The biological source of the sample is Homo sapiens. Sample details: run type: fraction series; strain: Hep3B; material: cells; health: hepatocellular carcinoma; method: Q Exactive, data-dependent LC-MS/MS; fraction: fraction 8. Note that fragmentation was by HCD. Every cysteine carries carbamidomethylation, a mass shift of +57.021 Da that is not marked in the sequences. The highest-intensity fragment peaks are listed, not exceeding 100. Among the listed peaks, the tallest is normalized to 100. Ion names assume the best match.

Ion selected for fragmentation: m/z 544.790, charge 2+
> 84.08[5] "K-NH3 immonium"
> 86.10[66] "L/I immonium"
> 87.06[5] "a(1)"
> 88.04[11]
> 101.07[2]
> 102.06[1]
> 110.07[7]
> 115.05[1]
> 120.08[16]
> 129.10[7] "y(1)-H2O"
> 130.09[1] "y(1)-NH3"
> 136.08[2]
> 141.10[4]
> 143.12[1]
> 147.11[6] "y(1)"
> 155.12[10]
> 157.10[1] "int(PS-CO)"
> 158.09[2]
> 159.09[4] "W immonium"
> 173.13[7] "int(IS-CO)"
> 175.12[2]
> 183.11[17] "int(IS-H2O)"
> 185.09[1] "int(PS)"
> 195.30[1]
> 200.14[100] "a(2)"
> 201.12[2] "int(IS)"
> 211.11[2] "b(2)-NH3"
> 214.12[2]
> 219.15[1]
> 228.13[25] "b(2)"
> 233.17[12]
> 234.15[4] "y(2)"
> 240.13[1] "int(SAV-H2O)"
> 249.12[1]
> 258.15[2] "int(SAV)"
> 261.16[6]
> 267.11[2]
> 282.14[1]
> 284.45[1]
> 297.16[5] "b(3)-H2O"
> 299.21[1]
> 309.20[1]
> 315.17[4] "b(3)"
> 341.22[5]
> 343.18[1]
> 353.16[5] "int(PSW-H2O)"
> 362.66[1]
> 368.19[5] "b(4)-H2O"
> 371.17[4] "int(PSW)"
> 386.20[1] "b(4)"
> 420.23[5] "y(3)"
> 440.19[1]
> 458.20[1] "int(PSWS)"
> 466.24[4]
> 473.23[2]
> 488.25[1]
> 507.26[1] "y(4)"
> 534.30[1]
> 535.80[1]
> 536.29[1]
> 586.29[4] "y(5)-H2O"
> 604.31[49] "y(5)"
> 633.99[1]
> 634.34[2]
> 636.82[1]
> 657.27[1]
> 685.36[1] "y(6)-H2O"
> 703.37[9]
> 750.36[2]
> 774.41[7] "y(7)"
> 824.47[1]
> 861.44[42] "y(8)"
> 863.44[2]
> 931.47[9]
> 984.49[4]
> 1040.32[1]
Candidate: NISAVPSWSK (almost certain, 99%)
Modified residues: none | Chemical formula: C49H77N13O15 | Monoisotopic mass: 1087.5662 Da | Share of listed intensity explained: 73% | Bond coverage: 8 of 9 | Organism: Homo sapiens | Precursor neutral mass: 1087.565 Da